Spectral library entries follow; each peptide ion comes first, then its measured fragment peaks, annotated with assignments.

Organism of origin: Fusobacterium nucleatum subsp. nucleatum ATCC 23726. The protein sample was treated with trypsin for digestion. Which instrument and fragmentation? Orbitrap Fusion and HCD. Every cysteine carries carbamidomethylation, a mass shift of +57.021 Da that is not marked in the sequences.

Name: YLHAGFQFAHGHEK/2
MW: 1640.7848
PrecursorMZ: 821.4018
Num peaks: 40
136.07 16 imm(Y)
161.80 6
173.45 100
181.11 14 int(HA-CO)
209.10 32 int(HA)
245.81 7
249.16 17 a_2
258.15 11 y_2-H2O
267.12 10
276.15 14 y_2
319.13 11
356.15 17
396.20 18 b_3-H2O
413.21 14 y_3
414.22 61 b_3
435.19 8
470.24 23 y_4
502.25 46
528.27 20
531.75 10
561.22 10
607.30 24 y_5
610.27 11
646.32 11
672.15 9
674.31 20 y_12-H2O(2+)
678.34 12 y_6
683.33 23 y_12(2+)
700.15 10
727.24 9
731.37 12
749.38 8
803.40 16
825.40 15 y_7
936.46 10
953.44 10
1100.49 13
1157.55 43 y_10
1228.58 31 y_11
1365.61 9
Certainty: 99%

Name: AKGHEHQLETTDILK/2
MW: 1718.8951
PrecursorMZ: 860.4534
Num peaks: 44
147.09 7
147.11 31 y_1
149.44 16
149.46 25
149.48 11
173.45 83
179.44 7
195.09 14
260.20 51 y_2
356.64 8
366.23 17
371.20 11 int(QLE)
373.28 22 y_3
505.26 11
515.76 21 b_9(2+)
523.26 17 b_5
566.28 12 b_10(2+)
608.30 19 b_11-NH3(2+)
660.32 23 b_6
665.31 26 b_12-H2O(2+)
665.82 26 b_12-NH3(2+)
674.32 90 b_12(2+)
674.82 100 b_12(2+) iso1
690.40 14 y_6
717.37 16
730.87 14 b_13(2+)
731.37 19 b_13(2+) iso1
760.89 15 y_13(2+)
761.40 21 y_13(2+) iso1
788.37 19 b_7
825.41 15
1030.52 23 b_9
1031.53 17
1032.50 12
1060.61 14 y_9
1149.47 12
1197.66 21 y_10
1198.64 23
1330.59 13 b_12-NH3
1347.63 37 b_12
1349.62 12
1460.73 16 b_13
1461.76 15
1574.74 14
Certainty: 99%

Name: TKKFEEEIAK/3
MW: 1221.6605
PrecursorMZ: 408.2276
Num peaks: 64
120.08 23 imm(F)
129.10 100 y_1-H2O
130.09 36 y_1-NH3
136.08 3
147.11 43 y_1
173.43 4
185.13 4 int(IA)
195.11 7
197.13 4
200.14 8 y_2-H2O
201.12 4 y_2-NH3
212.14 6 b_2-H2O
213.13 3 b_2-NH3
215.14 4 int(EI-CO)
218.15 38 y_2
230.15 9 b_2
231.15 5
235.14 9
239.16 4
241.08 7 int(EE-H2O)
243.13 4 int(EI)
259.09 12 int(EE)
272.17 3
277.12 5 int(FE)
294.68 4
331.23 12 y_3
359.20 3
370.13 3
372.18 3 int(EEI)
387.21 3
388.14 5
406.17 4
424.24 3
432.73 3
437.72 4 b_7-H2O(2+)
442.27 7 y_4-H2O
446.73 4 b_7(2+)
460.28 8 y_4
471.25 3
480.26 4
487.30 4 b_4-H2O
489.26 5
497.27 5 y_8(2+)
505.31 3 b_4
533.31 3 int(KKFE)
534.26 3
535.21 7
571.31 5 y_5-H2O
589.32 8 y_5
590.32 3
634.35 3 b_5
645.30 4
663.30 7
700.35 3 y_6-H2O
718.36 8 y_6
719.35 3
745.39 4 b_6-H2O
776.39 3
791.39 5
847.42 3 y_7-H2O
865.43 13 y_7
874.43 5 b_7-H2O
892.44 9 b_7
993.52 3 y_8
Certainty: 99%

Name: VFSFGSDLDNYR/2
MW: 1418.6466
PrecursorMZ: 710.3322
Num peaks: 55
129.10 18
130.09 5
136.08 36 imm(Y)
141.10 4
142.28 4
147.11 7
150.47 3
169.14 5
170.70 3
171.11 5
173.43 36
173.47 21
175.12 18 y_1
181.10 8
199.11 6
207.11 51 int(FS-CO)
215.14 10
217.09 5
219.10 5
219.15 100 a_2
225.12 5
229.12 4 int(DL)
235.11 21 int(FS)
242.15 8
243.14 21
247.14 47 b_2
292.13 7 int(SFG)
316.17 22 b_3-H2O
334.18 21 b_3
338.18 10 y_2
408.21 7
435.21 6
440.26 5
452.23 47 y_3
465.24 5
567.26 21 y_4
680.34 51 y_5
682.35 7
683.30 5
706.37 9
746.47 9
795.37 20 y_6
820.39 5
882.40 28 y_7
921.39 8
922.41 10
939.42 95 y_8
1085.58 7
1086.49 39 y_9
1155.52 6 y_10-H2O
1156.51 8 y_10-NH3
1173.52 94 y_10
1176.49 7
1320.58 12 y_11
1321.56 10
Certainty: 99%

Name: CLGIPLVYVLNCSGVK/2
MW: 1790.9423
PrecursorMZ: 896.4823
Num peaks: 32
147.11 2 y_1
173.44 35
183.11 3
183.15 8 int(IP-CO)
211.14 11 int(IP)
240.13 3
246.13 30 a_2
274.12 33 b_2
310.21 8 int(PLV)
313.13 2 b_3-H2O
331.14 100 b_3
333.14 5
398.22 4
416.23 14 a_4
444.23 4 b_4
445.27 4
473.27 7 int(PLVY)
550.27 5 y_5
572.35 6
640.34 3
664.30 10 y_6
665.33 3
777.39 11 y_7
778.38 5
876.43 8
1039.52 15 y_9
1138.59 6 y_10
1139.57 5
1252.67 4
1331.66 5
1348.71 35 y_12
1351.69 4
Certainty: 99%

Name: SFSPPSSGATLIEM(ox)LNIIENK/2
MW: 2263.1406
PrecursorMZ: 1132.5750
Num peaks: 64
157.10 31 int(SP-CO)
173.44 100
185.09 35 int(SP)
207.11 38 a_2
226.12 15
228.13 18 int(LN)
235.11 33 b_2
243.14 14
244.13 13 y_2-NH3
261.16 72 y_2
264.14 18 int(SPP-H2O)
282.15 35 int(SPP)
304.13 26 b_3-H2O
322.14 16 b_3
342.15 17
351.17 23
369.18 26 int(SPPS)
372.19 54 y_3-H2O
373.18 23
390.19 66 y_3
497.24 32 int(PPSSGA)
503.28 85 y_4
504.27 20
575.31 13
580.27 20
598.29 25
600.28 13
616.36 27 y_5
617.32 16
672.31 17 b_7-H2O
683.38 13
711.36 35
720.88 22
721.37 20
730.41 43 y_6
780.42 14
800.38 14
824.45 46
835.39 13
843.48 26 y_7
926.53 16 y_8-CH4SO
927.52 15
931.49 21
940.01 90 y_18-CH4SO(2+)
953.50 30
963.51 19 y_18-NH3(2+)
972.01 88 y_18(2+)
990.53 17 y_8
1055.57 29 y_9-CH4SO
1100.55 16
1119.57 33 y_9
1168.65 21 y_10-CH4SO
1232.65 29 y_10
1263.66 14
1281.73 15 y_11-CH4SO
1327.64 14
1376.70 13
1382.80 13
1412.73 13
1446.81 13 y_12
1510.87 13
1574.86 15 y_14
1781.91 16
1846.96 16
Certainty: 99%